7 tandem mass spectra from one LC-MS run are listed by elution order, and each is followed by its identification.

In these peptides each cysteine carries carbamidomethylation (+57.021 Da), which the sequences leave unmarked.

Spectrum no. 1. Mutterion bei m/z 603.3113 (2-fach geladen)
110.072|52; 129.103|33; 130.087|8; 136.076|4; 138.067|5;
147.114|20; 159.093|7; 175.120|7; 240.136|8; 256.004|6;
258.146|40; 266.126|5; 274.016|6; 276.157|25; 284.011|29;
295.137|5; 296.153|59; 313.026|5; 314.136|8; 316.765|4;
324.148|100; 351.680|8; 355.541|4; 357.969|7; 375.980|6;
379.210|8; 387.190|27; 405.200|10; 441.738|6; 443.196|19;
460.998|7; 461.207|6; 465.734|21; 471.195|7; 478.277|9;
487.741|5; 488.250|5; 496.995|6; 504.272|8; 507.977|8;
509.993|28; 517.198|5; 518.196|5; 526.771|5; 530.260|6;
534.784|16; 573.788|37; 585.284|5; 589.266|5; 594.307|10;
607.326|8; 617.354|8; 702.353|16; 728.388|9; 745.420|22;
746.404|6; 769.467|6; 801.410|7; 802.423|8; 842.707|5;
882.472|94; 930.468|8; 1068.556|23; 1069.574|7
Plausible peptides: {"HWHQLVEEK": "99%"}
Bonds covered: 8 of 8; Source protein: Synaptotagmin-3 (SYT3, Q9BQG1); Protein's organism: Homo sapiens; Observed mass: 1204.608 Da; Order taken from the database: none
Annotation:
324.148,b(2)
882.472,y(7)
296.153,a(2)
110.072,imm H
258.146,y(2)-H2O
129.103,y(1)-H2O
387.190,y(3)-H2O
276.157,y(2)
1068.556,y(8)
745.420,y(6)
465.734,b(7) 2+
147.114,y(1)
443.196,b(3)-H2O
534.784,y(8) 2+
702.353,b(5)
594.307,precursor-H2O 2+
405.200,y(3)
728.388,y(6)-NH3
478.277,internal-HQLV
130.087,y(1)-NH3
379.210,internal-HQL
617.354,y(5)
351.680,b(5) 2+
930.468,b(7)
504.272,y(4)
801.410,b(6)
159.093,imm W
530.260,b(8) 2+
441.738,y(7) 2+
461.207,b(3)
266.126,internal-HQ
589.266,b(4)
295.137,b(4) 2+

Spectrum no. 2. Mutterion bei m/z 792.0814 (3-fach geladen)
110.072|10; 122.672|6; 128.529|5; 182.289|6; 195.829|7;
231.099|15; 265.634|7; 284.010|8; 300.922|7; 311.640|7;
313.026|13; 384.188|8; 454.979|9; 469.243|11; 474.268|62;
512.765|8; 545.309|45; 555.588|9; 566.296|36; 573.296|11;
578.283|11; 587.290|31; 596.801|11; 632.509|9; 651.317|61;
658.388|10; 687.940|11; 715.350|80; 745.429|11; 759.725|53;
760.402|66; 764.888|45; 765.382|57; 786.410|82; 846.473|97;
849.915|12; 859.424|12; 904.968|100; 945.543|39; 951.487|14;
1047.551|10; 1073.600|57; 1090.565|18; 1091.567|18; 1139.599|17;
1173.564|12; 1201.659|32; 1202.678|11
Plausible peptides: {"PPSGGGLPSAQSHQQVTSLAPTTR": "90%"}
Bonds covered: 11 of 23; Source protein: Synaptotagmin-3 (SYT3, Q9BQG1); Protein's organism: Homo sapiens; Observed mass: 2373.222 Da; Order taken from the database: S3-L7, P8-H13, P21-R24
Annotation:
904.968,y(17) 2+
846.473,y(8)
786.410,precursor-NH3 3+
715.350,b(15) 2+
474.268,y(4)
651.317,b(14) 2+
1073.600,y(10)
765.382,b(16) 2+ iso1
759.725,y(23) 3+
764.888,b(16) 2+
545.309,y(5)
945.543,y(9)
566.296,b(7)
1201.659,y(11)
587.290,b(13) 2+
1091.567,b(23)-H2O 2+
1090.565,y(22) 2+
849.915,b(18)-H2O 2+
1173.564,b(13)
745.429,y(7)
578.283,b(13)-H2O 2+
469.243,internal-PSGGGL
110.072,imm H
658.388,y(6)
384.188,internal-PSAQ

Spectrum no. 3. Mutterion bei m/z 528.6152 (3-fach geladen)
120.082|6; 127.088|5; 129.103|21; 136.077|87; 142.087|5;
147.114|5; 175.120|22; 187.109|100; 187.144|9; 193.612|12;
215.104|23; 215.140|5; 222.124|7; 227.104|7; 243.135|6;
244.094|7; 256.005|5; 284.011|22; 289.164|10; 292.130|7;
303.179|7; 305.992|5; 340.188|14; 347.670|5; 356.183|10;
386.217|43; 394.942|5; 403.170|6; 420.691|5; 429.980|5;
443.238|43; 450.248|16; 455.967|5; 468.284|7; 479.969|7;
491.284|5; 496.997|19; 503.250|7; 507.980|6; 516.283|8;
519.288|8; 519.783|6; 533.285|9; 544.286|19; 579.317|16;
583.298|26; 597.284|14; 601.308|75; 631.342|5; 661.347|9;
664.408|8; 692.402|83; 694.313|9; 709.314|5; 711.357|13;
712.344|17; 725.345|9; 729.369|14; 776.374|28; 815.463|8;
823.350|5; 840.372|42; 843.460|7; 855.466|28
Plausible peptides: {"[-17.0265]-QIKPELYQGTGPGGR": "99%"}
Bonds covered: 9 of 14; Source protein: Synaptotagmin-3 (SYT3, Q9BQG1); Protein's organism: Homo sapiens; Observed mass: 1582.824 Da; Order taken from the database: Q1-E5
Annotation:
136.077,imm Y
692.402,b(6)
601.308,y(7)
443.238,y(5)
386.217,y(4)
855.466,b(7)
583.298,y(7)-H2O
175.120,y(1)
544.286,y(6)
712.344,y(8)-NH3
579.317,b(5)
340.188,internal-PEL
729.369,y(8)
711.357,y(8)-H2O
193.612,y(4) 2+
289.164,y(3)
356.183,y(8)-H2O 2+
664.408,a(6)
227.104,internal-PE
292.130,internal-YQ
468.284,internal-IKPE
503.250,internal-PELY
222.124,y(5) 2+
243.135,internal-EL
215.140,internal-EL-CO

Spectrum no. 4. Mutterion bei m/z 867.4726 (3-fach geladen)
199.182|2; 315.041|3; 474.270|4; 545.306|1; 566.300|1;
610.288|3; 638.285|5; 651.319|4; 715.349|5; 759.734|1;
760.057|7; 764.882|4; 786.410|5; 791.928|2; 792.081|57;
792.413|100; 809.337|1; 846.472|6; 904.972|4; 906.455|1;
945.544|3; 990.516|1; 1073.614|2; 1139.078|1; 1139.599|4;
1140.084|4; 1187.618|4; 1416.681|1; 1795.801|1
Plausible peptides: {"LLPPSGGGLPSAQSHQQVTSLAPTTR": "90%"}
Bonds covered: 8 of 25; Source protein: Synaptotagmin-3 (SYT3, Q9BQG1); Protein's organism: Homo sapiens; Observed mass: 2599.396 Da; Order taken from the database: P4-L9, P10-Q16, T19-L21, P23-R26
Annotation:
792.413,y(24) 3+ iso1
792.081,y(24) 3+
846.472,y(8)
1187.618,y(24) 2+
904.972,y(17) 2+
474.270,y(4)
945.544,y(9)
1073.614,y(10)
199.182,a(2)
759.734,y(23) 3+
545.306,y(5)
1139.078,y(23) 2+

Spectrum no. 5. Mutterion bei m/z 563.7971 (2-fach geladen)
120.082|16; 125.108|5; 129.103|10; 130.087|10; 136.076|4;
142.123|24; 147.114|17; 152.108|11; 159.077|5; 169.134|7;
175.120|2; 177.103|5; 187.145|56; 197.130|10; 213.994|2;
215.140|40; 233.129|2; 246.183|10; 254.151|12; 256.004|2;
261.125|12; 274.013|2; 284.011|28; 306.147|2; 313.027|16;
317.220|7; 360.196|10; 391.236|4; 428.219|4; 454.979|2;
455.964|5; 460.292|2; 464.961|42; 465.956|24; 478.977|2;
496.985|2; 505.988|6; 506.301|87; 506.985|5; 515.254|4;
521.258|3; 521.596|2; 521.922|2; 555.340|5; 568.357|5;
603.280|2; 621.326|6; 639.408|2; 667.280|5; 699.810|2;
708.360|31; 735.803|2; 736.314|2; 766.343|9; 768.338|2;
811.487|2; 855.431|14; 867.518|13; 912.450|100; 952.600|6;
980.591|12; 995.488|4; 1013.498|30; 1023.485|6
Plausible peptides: {"LTGFSDPYVK": "99%"}
Bonds covered: 8 of 9; Source protein: Synaptotagmin-3 (SYT3, Q9BQG1); Protein's organism: Homo sapiens; Observed mass: 1125.580 Da; Order taken from the database: P7-Y8
Annotation:
912.450,y(8)
506.301,y(4)
187.145,a(2)
215.140,b(2)
708.360,y(6)
1013.498,y(9)
147.114,y(1)
120.082,imm F
855.431,y(7)
254.151,b(3)-H2O
261.125,internal-PY
130.087,y(1)-NH3
360.196,internal-PYV
129.103,y(1)-H2O
197.130,b(2)-H2O
246.183,y(2)
621.326,y(5)
159.077,internal-TG
391.236,y(3)-H2O
428.219,y(7) 2+
995.488,y(9)-H2O
136.076,imm Y
603.280,b(6)-H2O
233.129,internal-PY-CO
306.147,internal-TGF

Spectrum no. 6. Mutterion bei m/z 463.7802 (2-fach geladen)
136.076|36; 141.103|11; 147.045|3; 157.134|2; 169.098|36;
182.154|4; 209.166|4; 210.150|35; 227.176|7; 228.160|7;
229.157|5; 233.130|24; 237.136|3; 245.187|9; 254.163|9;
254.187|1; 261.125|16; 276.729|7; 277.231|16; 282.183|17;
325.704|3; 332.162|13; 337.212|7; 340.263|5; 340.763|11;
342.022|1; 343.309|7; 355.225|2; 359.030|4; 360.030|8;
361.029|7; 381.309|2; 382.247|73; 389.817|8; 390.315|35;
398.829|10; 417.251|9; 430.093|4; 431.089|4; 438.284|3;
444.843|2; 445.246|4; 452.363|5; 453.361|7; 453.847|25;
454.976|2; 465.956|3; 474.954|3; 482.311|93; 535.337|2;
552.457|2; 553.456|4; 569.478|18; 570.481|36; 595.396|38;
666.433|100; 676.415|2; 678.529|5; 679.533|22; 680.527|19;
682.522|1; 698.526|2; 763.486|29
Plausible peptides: {"YPALPRPL": "98%"}
Bonds covered: 5 of 7; Source protein: Synaptotagmin-3 (SYT3, Q9BQG1); Protein's organism: Homo sapiens; Observed mass: 925.546 Da; Order taken from the database: P5-R6, P7-L8
Annotation:
666.433,y(6)
482.311,y(4)
382.247,y(7) 2+
595.396,y(5)
169.098,internal-PA
136.076,imm Y
763.486,y(7)
233.130,a(2)
282.183,internal-PAL
261.125,b(2)
332.162,b(3)
141.103,internal-PA-CO
254.163,internal-PR
417.251,a(4)
229.157,y(2)
445.246,b(4)
438.284,internal-ALPR
535.337,internal-PALPR

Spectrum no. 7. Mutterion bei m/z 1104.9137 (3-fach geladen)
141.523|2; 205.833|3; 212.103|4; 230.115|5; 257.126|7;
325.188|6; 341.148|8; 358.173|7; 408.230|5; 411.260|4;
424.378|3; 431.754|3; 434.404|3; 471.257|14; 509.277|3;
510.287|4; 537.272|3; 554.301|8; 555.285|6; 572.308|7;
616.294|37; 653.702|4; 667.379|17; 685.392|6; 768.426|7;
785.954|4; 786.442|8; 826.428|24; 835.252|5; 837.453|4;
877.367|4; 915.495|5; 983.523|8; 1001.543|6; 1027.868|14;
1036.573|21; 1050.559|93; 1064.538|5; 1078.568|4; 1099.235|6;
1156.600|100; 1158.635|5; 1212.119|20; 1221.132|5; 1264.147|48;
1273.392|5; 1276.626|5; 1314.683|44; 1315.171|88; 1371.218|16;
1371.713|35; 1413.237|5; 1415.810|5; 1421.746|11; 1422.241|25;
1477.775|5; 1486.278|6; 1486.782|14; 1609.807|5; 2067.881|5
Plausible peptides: {"LTQQTLTSQPDPSSEERPPALPLPLPGGEEK": "90%"}
Bonds covered: 10 of 30; Source protein: Synaptotagmin-3 (SYT3, Q9BQG1); Protein's organism: Homo sapiens; Observed mass: 3311.719 Da; Order taken from the database: L1-Q4, S8-Q9, P10-D11, P12-E16, R17-L21, P22-L23, P24-L25, P26-K31
Annotation:
1156.600,y(22) 2+
1050.559,y(20) 2+
1264.147,y(24) 2+
1314.683,y(25) 2+
616.294,y(6)
1371.713,y(26) 2+ iso1
1422.241,y(27) 2+ iso1
826.428,y(8)
1036.573,y(10)
1212.119,y(23)-NH3 2+
667.379,b(6)-H2O
1371.218,y(26) 2+
471.257,b(4)
1421.746,y(27) 2+
341.148,internal-QPD
983.523,b(9)-H2O
554.301,b(5)-H2O
786.442,b(7)
768.426,b(7)-H2O
572.308,b(5)
257.126,internal-QQ
358.173,internal-TQQ
325.188,b(3)-H2O
685.392,b(6)
555.285,b(5)-NH3
1099.235,precursor-NH3 3+
1001.543,b(9)
1413.237,y(27)-NH3 2+
230.115,internal-TQ
785.954,y(15) 2+
212.103,internal-PGG
510.287,y(10)-NH3 2+

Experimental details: Species: Homo sapiens. The technique used to fragment the peptides was HCD.